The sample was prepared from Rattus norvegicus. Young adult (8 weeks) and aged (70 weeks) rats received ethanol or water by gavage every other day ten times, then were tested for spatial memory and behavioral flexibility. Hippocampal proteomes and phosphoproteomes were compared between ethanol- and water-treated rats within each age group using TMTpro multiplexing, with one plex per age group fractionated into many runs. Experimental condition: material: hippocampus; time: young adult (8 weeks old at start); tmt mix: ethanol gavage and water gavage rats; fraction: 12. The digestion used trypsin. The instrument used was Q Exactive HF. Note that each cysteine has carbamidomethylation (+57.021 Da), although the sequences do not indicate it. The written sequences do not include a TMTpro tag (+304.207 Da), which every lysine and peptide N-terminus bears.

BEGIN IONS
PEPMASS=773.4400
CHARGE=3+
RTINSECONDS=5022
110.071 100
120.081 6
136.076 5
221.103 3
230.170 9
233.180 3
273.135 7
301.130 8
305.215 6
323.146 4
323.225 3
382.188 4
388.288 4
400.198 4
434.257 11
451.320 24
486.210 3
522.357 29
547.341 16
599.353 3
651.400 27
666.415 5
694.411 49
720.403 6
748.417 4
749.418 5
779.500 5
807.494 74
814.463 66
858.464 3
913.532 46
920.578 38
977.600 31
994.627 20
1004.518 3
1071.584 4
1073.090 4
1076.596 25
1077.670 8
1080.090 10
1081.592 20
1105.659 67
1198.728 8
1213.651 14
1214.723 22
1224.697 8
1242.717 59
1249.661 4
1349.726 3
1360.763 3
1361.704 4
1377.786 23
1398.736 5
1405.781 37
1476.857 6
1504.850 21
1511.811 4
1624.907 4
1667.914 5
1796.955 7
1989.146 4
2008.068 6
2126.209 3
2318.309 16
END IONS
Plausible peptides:
#1 ELFLLGQHYVYEAK (very high)
Mods: only the fixed ones; Chemical formula: C98[13C]14H170N20[15N]4O28; Calculated monoisotopic mass: 2317.2967 Da; Error: +0.6 ppm; Cleavages seen: 13 of 13; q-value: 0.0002; Protein: KIF-binding protein (Kifbp, Q4G074); Protein positions: 390-403; Species: Rattus norvegicus; Neutral mass: 2317.298 Da; Residues the ladder does not order: none
What each peak is:
451.320	y1
522.357	y2
651.400	y3
814.463	y4
913.532	y5
1076.596	y6
1213.651	y7
1398.736	y9
1511.811	y10
1624.907	y11
434.257	b1
547.341	b2
694.411	b3
807.494	b4
920.578	b5
977.600	b6
1105.659	b7
1242.717	b8
1405.781	b9
1504.850	b10
1667.914	b11
1796.955	b12
1224.697	b8-H2O
666.415	a3
779.500	a4
1077.670	a7
1214.723	a8
1377.786	a9
1476.857	a10
2318.309	p
273.135	internal HY-CO
301.130	internal HY
323.146	internal GQH
400.198	internal HYV
486.210	internal GQHY
110.071	immonium H
120.081	immonium F
136.076	immonium Y
305.215	cleaved tag